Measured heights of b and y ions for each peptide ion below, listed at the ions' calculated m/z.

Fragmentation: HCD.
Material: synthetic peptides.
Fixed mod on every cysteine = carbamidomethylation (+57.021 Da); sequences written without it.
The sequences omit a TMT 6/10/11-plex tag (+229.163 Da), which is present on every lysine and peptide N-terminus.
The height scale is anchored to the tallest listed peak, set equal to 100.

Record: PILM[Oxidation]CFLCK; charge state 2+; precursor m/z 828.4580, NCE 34
(376.28,9) <y1>,
(440.31,12) <b2>,
(536.31,7) <y2>,
(553.39,9) <b3>,
(649.39,4) <y3>,
(700.43,1) <b4>,
(796.46,100) <y4>,
(860.46,1) <b5>,
(956.49,6) <y5>,
(1103.52,1) <y6>,
(1216.61,2) <y7>

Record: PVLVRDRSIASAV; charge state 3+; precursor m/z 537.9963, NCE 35
(118.09,100) <y1>,
(189.12,100) <y2>,
(455.29,100) <b6(2+)>,
(703.41,100) <y7>

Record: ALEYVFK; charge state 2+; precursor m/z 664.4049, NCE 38
(301.21,100) <b1>,
(376.28,67) <y1>,
(414.29,47) <b2>,
(523.34,80) <y2>,
(543.33,93) <b3>,
(622.41,36) <y3>,
(706.40,67) <b4>,
(785.48,37) <y4>,
(805.47,47) <b5>,
(914.52,23) <y5>,
(952.53,14) <b6>,
(1027.60,16) <y6>

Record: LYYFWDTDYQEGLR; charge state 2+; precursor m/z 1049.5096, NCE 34
(175.12,29) <y1>,
(288.20,3) <y2>,
(343.25,100) <b1>,
(345.22,45) <y3>,
(474.27,5) <y4>,
(506.32,74) <b2>,
(602.33,4) <y5>,
(669.38,52) <b3>,
(765.39,95) <y6>,
(816.45,40) <b4>,
(880.42,6) <y7>,
(981.46,49) <y8>,
(1002.53,11) <b5>,
(1096.49,14) <y9>,
(1117.56,27) <b6>,
(1218.60,3) <b7>,
(1282.57,16) <y10>,
(1333.63,17) <b8>,
(1429.64,12) <y11>,
(1496.69,3) <b9>,
(1592.70,7) <y12>,
(1755.76,5) <y13>

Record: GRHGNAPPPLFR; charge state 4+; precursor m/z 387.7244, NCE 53
(175.12,56) <y1>,
(194.12,1) <b3(3+)>,
(222.15,7) <b2(2+)>,
(251.14,2) <b5(3+)>,
(287.19,9) <b1>,
(290.68,10) <b3(2+)>,
(319.19,23) <b4(2+)>,
(322.19,17) <y2>,
(376.21,100) <b5(2+)>,
(411.73,5) <b6(2+)>,
(435.27,8) <y3>,
(443.29,10) <b2>,
(532.32,16) <y4>,
(629.38,2) <y5>,
(751.42,5) <b5>

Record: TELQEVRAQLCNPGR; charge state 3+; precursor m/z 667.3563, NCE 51
(175.12,45) <y1>,
(232.14,6) <y2>,
(329.19,30) <y3>,
(331.22,22) <b1>,
(443.24,9) <y4>,
(460.26,100) <b2>,
(543.31,6) <b7(2+)>,
(573.34,41) <b3>,
(603.27,13) <y5>,
(642.86,6) <b9(2+)>,
(701.40,39) <b4>,
(716.35,11) <y6>,
(830.45,32) <b5>,
(844.41,6) <y7>,
(915.45,16) <y8>,
(929.51,6) <b6>

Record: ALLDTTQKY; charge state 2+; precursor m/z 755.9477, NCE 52
(301.21,100) <b1>,
(414.29,45) <b2>,
(527.38,11) <b3>,
(539.34,7) <y2>,
(642.40,33) <b4>,
(667.40,1) <y3>,
(743.45,4) <b5>,
(768.45,1) <y4>

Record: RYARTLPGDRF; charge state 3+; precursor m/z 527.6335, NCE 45
(166.09,26) <y1>,
(193.64,10) <b1(2+)>,
(296.15,9) <y5(2+)>,
(322.19,95) <y2>,
(386.27,15) <b1>,
(388.74,15) <b4(2+)>,
(439.26,8) <b5(2+)>,
(494.24,25) <y4>,
(516.78,7) <y9(2+)>,
(549.33,5) <b2>,
(572.84,16) <b8(2+)>,
(591.29,100) <y5>,
(598.31,5) <y10(2+)>,
(620.37,17) <b3>,
(630.36,88) <b9(2+)>,
(704.37,36) <y6>,
(805.42,21) <y7>

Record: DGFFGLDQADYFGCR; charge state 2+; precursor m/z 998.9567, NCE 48
(175.12,56) <y1>,
(335.15,13) <y2>,
(345.20,100) <b1>,
(392.17,17) <y3>,
(402.22,78) <b2>,
(539.24,10) <y4>,
(549.29,61) <b3>,
(696.36,22) <b4>,
(702.30,36) <y5>,
(753.38,42) <b5>,
(817.33,2) <y6>,
(866.46,5) <b6>,
(888.37,1) <y7>,
(981.49,12) <b7>,
(1016.43,4) <y8>

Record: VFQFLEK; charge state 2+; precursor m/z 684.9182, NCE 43
(329.24,100) <b1>,
(376.28,66) <y1>,
(476.31,47) <b2>,
(505.32,37) <y2>,
(604.37,60) <b3>,
(618.40,30) <y3>,
(751.43,31) <b4>,
(765.47,24) <y4>,
(864.52,14) <b5>,
(893.53,8) <y5>,
(993.56,9) <b6>,
(1040.60,20) <y6>

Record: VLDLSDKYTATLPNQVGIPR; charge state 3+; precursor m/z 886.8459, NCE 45
(175.12,25) <y1>,
(272.17,40) <y2>,
(329.24,62) <b1>,
(385.26,3) <y3>,
(442.28,13) <y4>,
(541.35,11) <y5>,
(557.35,100) <b3>,
(615.38,12) <b7(2+)>,
(669.40,9) <y6>,
(670.43,15) <b4>,
(696.91,10) <b8(2+)>,
(747.43,15) <b9(2+)>,
(757.47,8) <b5>,
(782.95,16) <b10(2+)>,
(783.45,15) <y7>,
(833.48,16) <b11(2+)>,
(872.49,38) <b6>,
(880.50,43) <y8>,
(890.02,3) <b12(2+)>,
(894.02,4) <y14(2+)>,
(993.58,13) <y9>,
(995.57,3) <b14(2+)>,
(1051.59,3) <y17(2+)>,
(1094.63,12) <y10>,
(1165.67,15) <y11>,
(1266.72,11) <y12>,
(1429.78,7) <y13>

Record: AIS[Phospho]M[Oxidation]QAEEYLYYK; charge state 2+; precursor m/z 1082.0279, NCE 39
(301.21,100) <b1>,
(376.28,90) <y1>,
(414.29,51) <b2>,
(539.34,83) <y2>,
(702.40,71) <y3>,
(815.49,30) <y4>,
(856.38,1) <b5>,
(927.42,1) <b6>,
(978.55,21) <y5>,
(1107.59,13) <y6>,
(1236.64,8) <y7>,
(1307.67,8) <y8>,
(1435.73,4) <y9>

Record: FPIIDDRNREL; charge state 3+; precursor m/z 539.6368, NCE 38
(132.10,4) <y1>,
(344.20,23) <y5(2+)>,
(377.24,48) <b1>,
(401.71,100) <y6(2+)>,
(417.25,1) <y3>,
(474.29,5) <b2>,
(515.77,1) <y8(2+)>,
(531.29,6) <y4>,
(543.81,2) <b7(2+)>,
(587.38,27) <b3>,
(600.83,2) <b8(2+)>,
(620.84,17) <y10(2+)>,
(687.39,2) <y5>,
(700.46,3) <b4>,
(815.49,29) <b5>,
(930.51,3) <b6>